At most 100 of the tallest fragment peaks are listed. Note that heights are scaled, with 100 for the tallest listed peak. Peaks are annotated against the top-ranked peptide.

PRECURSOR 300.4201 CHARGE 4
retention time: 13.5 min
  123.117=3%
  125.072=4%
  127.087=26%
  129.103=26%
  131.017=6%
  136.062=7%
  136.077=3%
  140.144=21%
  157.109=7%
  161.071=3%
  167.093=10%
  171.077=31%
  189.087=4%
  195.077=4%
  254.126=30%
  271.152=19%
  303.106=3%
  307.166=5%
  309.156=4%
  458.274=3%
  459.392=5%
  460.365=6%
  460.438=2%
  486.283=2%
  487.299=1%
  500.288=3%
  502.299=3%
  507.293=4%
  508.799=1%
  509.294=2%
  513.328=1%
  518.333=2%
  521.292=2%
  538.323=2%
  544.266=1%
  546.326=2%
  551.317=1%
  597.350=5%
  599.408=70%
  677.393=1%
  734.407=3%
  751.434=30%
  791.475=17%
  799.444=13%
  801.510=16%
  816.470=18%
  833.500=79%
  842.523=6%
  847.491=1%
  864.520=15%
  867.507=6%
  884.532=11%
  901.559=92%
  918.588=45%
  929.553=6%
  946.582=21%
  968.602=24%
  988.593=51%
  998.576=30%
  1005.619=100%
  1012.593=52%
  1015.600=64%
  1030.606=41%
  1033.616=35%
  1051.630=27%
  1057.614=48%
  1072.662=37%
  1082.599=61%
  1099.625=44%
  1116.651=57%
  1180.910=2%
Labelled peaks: 189.087 y_2-CH4SO | 254.126 b_2-NH3 | 271.152 b_2 | 458.274 y_4-CH4SO | 508.799 b_8-NH3^2+ | 521.292 b_4 | 677.393 b_5 | 751.434 y_6-CH4SO | 816.470 b_6-NH3 | 833.500 b_6 | 864.520 y_7-CH4SO | 918.588 a_7 | 929.553 b_7-NH3 | 946.582 b_7 | 1005.619 a_8 | 1015.600 b_8-H2O | 1033.616 b_8
Match: NRIHRRISM(ox) (high, 98%)
PTMs: oxidation on M9
Formula: C48H87N21O13S
Mass error: +0.0 ppm
Explained intensity: 34%
Backbone bonds with an ion: 6 of 8
Species: Homo sapiens
Order not fixed by the main ion series: N1-R2, I3-H4

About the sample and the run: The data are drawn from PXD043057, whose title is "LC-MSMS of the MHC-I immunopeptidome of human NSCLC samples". Biological source: Homo sapiens. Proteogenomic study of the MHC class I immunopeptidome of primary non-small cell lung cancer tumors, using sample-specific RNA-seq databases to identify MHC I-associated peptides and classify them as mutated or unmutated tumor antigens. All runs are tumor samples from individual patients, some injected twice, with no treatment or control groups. Sample conditions: material: lung tumor tissue; clinical group: non-small cell lung carcinoma; extract: MHC class I immunoprecipitation (W6/32), eluted peptides. Undigested sample; no protease applied. Spectrometer: orbitrap.